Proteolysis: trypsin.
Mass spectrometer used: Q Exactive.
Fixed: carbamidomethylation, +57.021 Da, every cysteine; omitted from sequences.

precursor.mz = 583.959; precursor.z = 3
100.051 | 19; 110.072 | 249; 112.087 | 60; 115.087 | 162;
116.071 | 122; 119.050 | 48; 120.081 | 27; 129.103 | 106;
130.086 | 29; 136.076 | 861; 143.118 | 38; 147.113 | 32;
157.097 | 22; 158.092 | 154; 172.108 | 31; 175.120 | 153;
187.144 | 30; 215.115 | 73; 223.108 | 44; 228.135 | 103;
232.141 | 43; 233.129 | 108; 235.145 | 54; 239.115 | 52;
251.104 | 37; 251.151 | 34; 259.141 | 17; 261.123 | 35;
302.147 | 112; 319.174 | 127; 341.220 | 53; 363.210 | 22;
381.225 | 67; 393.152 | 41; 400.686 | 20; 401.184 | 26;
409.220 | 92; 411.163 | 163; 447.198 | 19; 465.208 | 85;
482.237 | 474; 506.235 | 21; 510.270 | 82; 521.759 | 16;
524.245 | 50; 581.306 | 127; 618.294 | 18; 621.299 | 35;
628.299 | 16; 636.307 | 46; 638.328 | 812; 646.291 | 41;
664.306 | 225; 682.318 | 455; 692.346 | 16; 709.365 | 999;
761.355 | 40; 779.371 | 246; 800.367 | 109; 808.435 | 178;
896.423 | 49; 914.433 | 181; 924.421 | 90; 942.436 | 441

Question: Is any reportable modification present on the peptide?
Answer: Modifications to report: none.

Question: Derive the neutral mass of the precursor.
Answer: 1748.855 Da = 3 × (m/z − 1.00728).

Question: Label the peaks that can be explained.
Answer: y1 +R at 175.120, y2 +G at 232.141, y3 +S at 319.174, y4 +Y at 482.237, y5 +V at 581.306, y6 +G at 638.328, y7 +A at 709.365, y8 +V at 808.435, b4 at 409.220, b5 +T at 510.270, b7 +GD at 682.318, b8 +P at 779.371, b9 +Y at 942.436, y1-17 at 158.092, y2-17 at 215.115, y3-17 at 302.147, y4-17 at 465.208, y6-17 at 621.299, b7-18 at 664.306, b8-18 at 761.355, b9-18 at 924.421, a4 at 381.225, GV-28 internal at 129.103, GV internal at 157.097, YS-28 internal at 223.108, VAG internal at 228.135, PY-28 internal at 233.129, HT internal at 239.115, YS internal at 251.104, LH internal at 251.151, PY internal at 261.123, HTGD internal at 411.163, Imm-H at 110.072, Imm-R-17 at 112.087, Imm-Y at 136.076

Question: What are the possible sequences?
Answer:
1. GTLHTGDPYVAGVYSGR, very high, 99%

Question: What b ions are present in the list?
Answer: b4, b5, b7, b8 and b9.